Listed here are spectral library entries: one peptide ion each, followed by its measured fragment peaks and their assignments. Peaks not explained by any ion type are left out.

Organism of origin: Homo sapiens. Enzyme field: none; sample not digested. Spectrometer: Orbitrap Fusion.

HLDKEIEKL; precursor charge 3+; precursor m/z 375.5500
84.045 2 Imm-E-H2O
84.082 10 Imm-K-NH3
86.097 11 Imm-L/I
102.056 2 Imm-E
110.072 13 Imm-H
132.103 1 y1
223.158 4 a2
251.153 5 b2
260.200 2 y2
303.160 1 b5-H2O++
348.171 3 b3-H2O
366.182 2 b3
371.234 1 y3-H2O
389.245 1 y3
486.262 1 int LDKE
502.330 2 y4
605.312 2 b5-H2O
623.322 3 b5
736.407 1 b6
993.541 3 b8
1124.644 100 p
How sure: 98%